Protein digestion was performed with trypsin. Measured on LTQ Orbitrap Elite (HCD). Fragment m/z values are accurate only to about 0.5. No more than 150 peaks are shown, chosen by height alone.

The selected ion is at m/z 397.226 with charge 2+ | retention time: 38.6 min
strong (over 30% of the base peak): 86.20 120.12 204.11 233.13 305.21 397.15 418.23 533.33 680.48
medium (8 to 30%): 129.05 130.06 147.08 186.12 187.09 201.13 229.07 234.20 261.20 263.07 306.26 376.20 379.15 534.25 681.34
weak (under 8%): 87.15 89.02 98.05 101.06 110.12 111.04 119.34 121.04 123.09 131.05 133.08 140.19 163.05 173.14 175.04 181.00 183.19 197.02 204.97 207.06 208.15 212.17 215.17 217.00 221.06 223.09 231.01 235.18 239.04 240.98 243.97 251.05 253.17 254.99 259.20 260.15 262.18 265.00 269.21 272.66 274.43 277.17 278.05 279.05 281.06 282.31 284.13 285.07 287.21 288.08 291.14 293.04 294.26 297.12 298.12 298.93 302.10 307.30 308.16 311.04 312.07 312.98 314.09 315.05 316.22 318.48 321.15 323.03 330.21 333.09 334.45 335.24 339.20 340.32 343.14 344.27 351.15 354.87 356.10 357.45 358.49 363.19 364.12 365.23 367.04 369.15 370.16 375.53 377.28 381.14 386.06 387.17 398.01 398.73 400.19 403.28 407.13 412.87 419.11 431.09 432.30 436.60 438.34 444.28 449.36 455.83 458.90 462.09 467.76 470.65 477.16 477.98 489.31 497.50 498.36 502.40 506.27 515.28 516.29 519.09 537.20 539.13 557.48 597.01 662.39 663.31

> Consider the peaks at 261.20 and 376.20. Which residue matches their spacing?
The interval measures 115.00 and matches aspartate (D), residue mass 115.03.

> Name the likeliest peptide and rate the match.
LFDLTGK (0.99)

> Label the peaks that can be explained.
120.12 imm(F), 533.33 y5+, 305.21 y3+, 680.48 y6+, 233.13 a2+, 204.11 y2+, 418.23 y4+, 129.05 y1-H2O+, 534.25 y5+ isotope, 681.34 y6+ isotope, 147.08 y1+, 376.20 b3+, 186.12 y2-H2O+, 261.20 b2+, 515.28 y5-H2O+, 662.39 y6-H2O+, 419.11 y4+ isotope, 489.31 b4+, 377.28 b3+ isotope